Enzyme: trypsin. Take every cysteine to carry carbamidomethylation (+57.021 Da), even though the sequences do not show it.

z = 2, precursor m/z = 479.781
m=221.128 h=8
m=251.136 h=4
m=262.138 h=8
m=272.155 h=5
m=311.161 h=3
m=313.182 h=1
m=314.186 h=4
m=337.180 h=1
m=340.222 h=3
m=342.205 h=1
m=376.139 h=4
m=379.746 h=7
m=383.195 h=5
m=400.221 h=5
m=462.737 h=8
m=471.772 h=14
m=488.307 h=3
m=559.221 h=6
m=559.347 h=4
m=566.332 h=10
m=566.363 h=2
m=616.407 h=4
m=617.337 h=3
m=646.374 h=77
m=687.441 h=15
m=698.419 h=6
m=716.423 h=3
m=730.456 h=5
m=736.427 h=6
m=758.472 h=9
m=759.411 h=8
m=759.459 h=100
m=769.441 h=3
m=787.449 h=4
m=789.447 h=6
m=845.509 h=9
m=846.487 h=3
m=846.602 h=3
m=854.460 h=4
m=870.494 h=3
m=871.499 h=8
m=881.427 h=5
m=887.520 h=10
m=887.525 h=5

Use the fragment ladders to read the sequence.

The precursor sits at m/z 479.781 with charge 2+, so the neutral mass is 957.547 Da.

y series, C-terminal residue first, counted from water plus a proton (19.018):
y2 262.138: +243.120 = a gap that may be D + K, or G + W, or R + S (this step gives no order)
y4 488.307: +226.169 = tentatively L/I + L/I
y5 559.347: +71.040 = A
y6 646.374: +87.027 = S
y7 759.459: +113.085 = L/I
y8 887.520: +128.061 = Q
From the final y ion to the whole peptide (MH+): 71.03 = A

b ions read from the N-terminal end; the starting point is a proton (1.007):
b 313.182: +312.175 = a gap (residues unknown)
b 400.221: +87.039 = S

What the steps support is AQLSA<226.169><243.120>; they leave the rest open. L = Leu or Ile.

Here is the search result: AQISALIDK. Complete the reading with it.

The gap of 226.169 is LI, calculated 226.168.
The gap of 243.120 is DK, calculated 243.122.
The whole peptide comes to 957.549 Da, against 957.547 measured.

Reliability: 0.99
Labelled peaks:
262.14  y_2
488.31  y_4
559.35  y_5
646.37  y_6
759.46  y_7
887.52  y_8
313.18  b_3
400.22  b_4
870.49  y_8-NH3
383.20  b_4-NH3
566.33  b_6-H2O